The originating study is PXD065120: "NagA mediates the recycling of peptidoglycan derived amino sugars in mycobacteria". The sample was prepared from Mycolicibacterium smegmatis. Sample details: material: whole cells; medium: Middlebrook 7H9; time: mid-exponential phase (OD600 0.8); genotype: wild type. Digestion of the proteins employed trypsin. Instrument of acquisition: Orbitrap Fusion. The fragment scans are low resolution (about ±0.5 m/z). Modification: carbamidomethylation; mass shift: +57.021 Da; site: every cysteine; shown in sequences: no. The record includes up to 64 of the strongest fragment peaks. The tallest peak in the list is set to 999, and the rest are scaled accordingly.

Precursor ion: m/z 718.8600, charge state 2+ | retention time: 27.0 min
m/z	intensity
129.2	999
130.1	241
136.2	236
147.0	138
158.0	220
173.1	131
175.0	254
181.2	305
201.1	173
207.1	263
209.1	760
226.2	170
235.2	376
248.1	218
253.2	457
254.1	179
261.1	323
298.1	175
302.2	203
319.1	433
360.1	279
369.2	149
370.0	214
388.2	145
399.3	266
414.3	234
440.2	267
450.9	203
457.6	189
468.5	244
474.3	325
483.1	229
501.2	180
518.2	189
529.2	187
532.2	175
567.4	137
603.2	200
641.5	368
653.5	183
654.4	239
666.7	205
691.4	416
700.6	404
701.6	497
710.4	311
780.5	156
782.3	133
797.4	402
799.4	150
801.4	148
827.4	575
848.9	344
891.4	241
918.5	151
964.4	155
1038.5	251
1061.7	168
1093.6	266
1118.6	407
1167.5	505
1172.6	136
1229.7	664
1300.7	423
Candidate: IREFAETAAESGR
Reliability: almost certain
Modifications: none; Calculated monoisotopic mass: 1435.7056 Da; Error: -0.1 ppm; Matched intensity: 23%; Backbone bonds with an ion: 7 of 12; From protein: ATP-binding protein (MSMEI_0984, I7FAX8); Order taken from the database: I1-R2, A5-E6, T7-A8, A9-E10, S11-G12
Ion assignments:
129.2	999	unknown
130.1	241	unknown
136.2	236	unknown
147.0	138	unknown
158.0	220	unknown
173.1	131	unknown
175.0	254	y1+
181.2	305	unknown
201.1	173	unknown
207.1	263	unknown
209.1	760	unknown
226.2	170	unknown
235.2	376	unknown
248.1	218	unknown
253.2	457	b2-NH3+
254.1	179	unknown
261.1	323	unknown
298.1	175	unknown
302.2	203	y3-NH3+
319.1	433	y3+
360.1	279	unknown
369.2	149	unknown
370.0	214	unknown
388.2	145	unknown
399.3	266	b3+
414.3	234	unknown
440.2	267	unknown
450.9	203	unknown
457.6	189	unknown
468.5	244	unknown
474.3	325	unknown
483.1	229	unknown
501.2	180	y5-H2O+
518.2	189	unknown
529.2	187	b4-NH3+
532.2	175	unknown
567.4	137	unknown
603.2	200	unknown
641.5	368	unknown
653.5	183	y12-H2O++
654.4	239	unknown
666.7	205	unknown
691.4	416	y7+
700.6	404	unknown
701.6	497	unknown
710.4	311	unknown
780.5	156	unknown
782.3	133	unknown
797.4	402	unknown
799.4	150	unknown
801.4	148	unknown
827.4	575	unknown
848.9	344	unknown
891.4	241	y9+
918.5	151	b8+
964.4	155	unknown
1038.5	251	y10+
1061.7	168	unknown
1093.6	266	unknown
1118.6	407	b10+
1167.5	505	y11+
1172.6	136	unknown
1229.7	664	unknown
1300.7	423	unknown